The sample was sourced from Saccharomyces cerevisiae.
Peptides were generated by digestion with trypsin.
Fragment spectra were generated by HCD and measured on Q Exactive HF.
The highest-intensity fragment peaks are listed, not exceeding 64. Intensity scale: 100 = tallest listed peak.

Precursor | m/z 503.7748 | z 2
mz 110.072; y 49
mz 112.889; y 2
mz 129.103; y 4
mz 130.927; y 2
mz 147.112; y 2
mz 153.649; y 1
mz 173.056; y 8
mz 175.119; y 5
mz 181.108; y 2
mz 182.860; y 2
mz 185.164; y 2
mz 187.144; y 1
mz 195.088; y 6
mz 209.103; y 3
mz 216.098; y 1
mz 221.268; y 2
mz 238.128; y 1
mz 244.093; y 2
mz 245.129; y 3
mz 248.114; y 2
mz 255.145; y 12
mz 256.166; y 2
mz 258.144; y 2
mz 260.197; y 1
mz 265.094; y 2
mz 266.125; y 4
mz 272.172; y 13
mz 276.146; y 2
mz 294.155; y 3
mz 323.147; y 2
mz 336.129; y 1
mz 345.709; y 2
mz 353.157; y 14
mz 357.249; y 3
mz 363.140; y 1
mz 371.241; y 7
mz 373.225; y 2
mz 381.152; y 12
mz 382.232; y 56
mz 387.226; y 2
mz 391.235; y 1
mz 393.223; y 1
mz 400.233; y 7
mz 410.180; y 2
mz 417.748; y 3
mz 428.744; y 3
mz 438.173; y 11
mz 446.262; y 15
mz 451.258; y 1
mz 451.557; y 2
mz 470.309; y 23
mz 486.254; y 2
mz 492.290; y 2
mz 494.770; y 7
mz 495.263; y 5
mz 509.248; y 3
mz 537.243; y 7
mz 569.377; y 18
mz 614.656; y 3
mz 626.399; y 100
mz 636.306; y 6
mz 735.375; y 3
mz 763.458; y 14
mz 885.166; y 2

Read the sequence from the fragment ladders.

Since the precursor at m/z 503.7748 has charge 2+, its neutral mass is 1005.535 Da.

y series (read from the C-terminus; start 19.018, water plus a proton):
y1 175.119: +156.101 = R
y2 272.172: +97.053 = P
y3 371.241: +99.069 = V
y4 470.309: +99.068 = V
y5 569.377: +99.068 = V
y6 626.399: +57.022 = G
y7 763.458: +137.059 = H
Remaining mass between the last y ion and MH+: 243.08 = a gap, perhaps D + Q, or E + N, or G + W

Starting from a proton (1.007), the b series reads from the N-terminus:
b2 173.056: +172.049 = a gap, perhaps D + G
b3 244.093: +71.037 = A
b4 381.152: +137.059 = H
b5 438.173: +57.021 = G
b6 537.243: +99.070 = V
b7 636.306: +99.063 = V
b8 735.375: +99.069 = V
From the end of the b ladder to the whole peptide (MH+, less water): 253.16 = a gap, perhaps P + R

Combined: [gap 172.049]AHGVVVPR. These steps give only the mass of each gap.

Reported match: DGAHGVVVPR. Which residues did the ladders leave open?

172.049 = DG (calculated 172.048)
Its calculated mass is 1005.536 Da, and the precursor gives 1005.535.

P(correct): 0.99
Assigned peaks: 110.072: imm. H, 173.056: b2, 175.119: y1, 181.108: int(AH-CO), 195.088: int(HG), 209.103: int(AH), 216.098: a3, 244.093: b3, 255.145: y2-NH3, 256.166: int(GVV), 266.125: int(GAH), 272.172: y2, 294.155: int(HGV), 323.147: int(GAHG), 353.157: a4, 363.140: b4-H2O, 371.241: y3, 381.152: b4, 382.232: y7++, 393.223: int(HGVV), 410.180: a5, 417.748: y8++, 438.173: b5, 446.262: y9++, 470.309: y4, 494.770: prec-H2O++, 495.263: prec-NH3++, 509.248: a6, 537.243: b6, 569.377: y5, 626.399: y6, 636.306: b7, 735.375: b8, 763.458: y7